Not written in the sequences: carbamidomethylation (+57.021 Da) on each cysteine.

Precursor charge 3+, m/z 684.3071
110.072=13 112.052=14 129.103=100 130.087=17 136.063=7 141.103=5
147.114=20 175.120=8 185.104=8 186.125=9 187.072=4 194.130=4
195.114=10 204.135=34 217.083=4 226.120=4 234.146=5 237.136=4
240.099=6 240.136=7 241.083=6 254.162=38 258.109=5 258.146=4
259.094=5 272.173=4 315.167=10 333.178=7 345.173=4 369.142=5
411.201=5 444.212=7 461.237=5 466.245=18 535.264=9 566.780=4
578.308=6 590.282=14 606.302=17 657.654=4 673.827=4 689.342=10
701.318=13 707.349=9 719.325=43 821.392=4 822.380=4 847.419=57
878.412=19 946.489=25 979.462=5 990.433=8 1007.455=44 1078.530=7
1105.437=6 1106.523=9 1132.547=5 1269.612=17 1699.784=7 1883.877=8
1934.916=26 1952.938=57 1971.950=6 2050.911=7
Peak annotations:
* 147.114 = y1 +K
* 204.135 = y2 +G
* 333.178 = y3 +E
* 461.237 = y4 +Q
* 590.282 = y5 +E
* 719.325 = y6 +E
* 847.419 = y7 +K
* 946.489 = y8 +V
* 1132.547 = y10 +GE
* 566.780 = y10++
* 254.162 = b2 +PR
* 466.245 = b4 +PD
* 1105.437 = b10
* 129.103 = y1-H2O
* 130.087 = y1-NH3
* 186.125 = y2-H2O
* 315.167 = y3-H2O
* 444.212 = y4-NH3
* 701.318 = y6-H2O
* 1699.784 = y16-H3PO4
* 237.136 = b2-NH3
* 535.264 = b5-H3PO4
* 606.302 = b6-H3PO4
* 707.349 = b7-H3PO4
* 821.392 = b8-H3PO4
* 411.201 = b8-H3PO4++
* 878.412 = b9-H3PO4
* 1007.455 = b10-H3PO4
* 1106.523 = b11-H3PO4
* 2050.911 = precursor
* 187.072 = int. GE
* 240.099 = int. EQ-H2O
* 240.136 = int. KE-H2O
* 241.083 = int. EE-H2O
* 258.109 = int. EQ
* 258.146 = int. KE
* 259.094 = int. EE
Leading candidate: PRPDS(+79.97)ATNGEVKEEQEGK
Confidence: 95%
Runners-up: PRPDSAT(+79.97)NGEVKEEQEGK 5%
The site of the modification is ambiguous.
Modifications: phosphorylation on S5
Elemental formula: C80H132N25O36P
Theoretical neutral mass: 2049.9004 Da
Share of listed intensity explained: 70%
Bond coverage: 11 of 17
Protein's organism: Exaiptasia diaphana
Neutral mass: 2049.899 Da
Stretches of unproven order: P1-R2, P3-D4, S5-N8, G9-E10

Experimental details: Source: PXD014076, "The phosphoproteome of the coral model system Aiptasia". The sample comes from Exaiptasia diaphana. Conditions of this sample: material: whole anemones; extract: TiO2 phosphopeptide enrichment after high pH fractionation. Enzyme used for proteolysis: trypsin. Charge deconvolution was applied to those fragments whose charge was readable.